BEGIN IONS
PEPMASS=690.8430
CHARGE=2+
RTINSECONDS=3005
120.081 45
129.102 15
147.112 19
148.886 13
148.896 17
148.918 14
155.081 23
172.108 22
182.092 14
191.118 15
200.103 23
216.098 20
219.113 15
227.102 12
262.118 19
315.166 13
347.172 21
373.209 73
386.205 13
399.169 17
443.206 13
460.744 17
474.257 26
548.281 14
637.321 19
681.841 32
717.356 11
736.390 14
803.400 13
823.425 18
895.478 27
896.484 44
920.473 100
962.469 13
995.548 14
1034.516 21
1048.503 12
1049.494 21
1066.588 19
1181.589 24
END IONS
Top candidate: QAFNPSVYTPEK
Confidence: almost certain
Alternatives: -
Elemental formula: C63H93N15O20
Error: -0.5 ppm
Cleavages seen: 9 of 11
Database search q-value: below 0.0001
Annotation: immonium F (120.081); y1-H2O (129.102); y1 (147.112); a2 (172.108); b2-H2O (182.092); internal AF-CO (191.118); b2 (200.103); internal AF (219.113); internal PE (227.102); internal FN (262.118); b3 (347.172); y3 (373.209); b4-H2O (443.206); y8^2 (460.744); y4 (474.257); y5 (637.321); prec-H2O^2 (681.841); y6 (736.390); y7 (823.425); y8 (920.473); y9 (1034.516); y10 (1181.589)
Likely interfering peptide: NTVAVPLHWSQK/2 at m/z 690.37, with b2 (216.098); b3 (315.166); b4 (386.205); y4 (548.281); y7 (895.478)

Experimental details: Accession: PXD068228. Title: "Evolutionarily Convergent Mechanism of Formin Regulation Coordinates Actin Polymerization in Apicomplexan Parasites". Organism of origin: Toxoplasma gondii ME49. Bead-bound proteins boiled in reducing buffer, partly separated on 12% Bis-Tris gel, Coomassie-stained, excised, reduced, alkylated, trypsin-digested in gel; 2 h C18 nanoLC on Orbitrap Eclipse, data-dependent HCD MS2. Sample details: strain: ME49; extract: in-gel tryptic digest. Enzyme used for proteolysis: trypsin. The experiment used Orbitrap Eclipse as its mass spectrometer.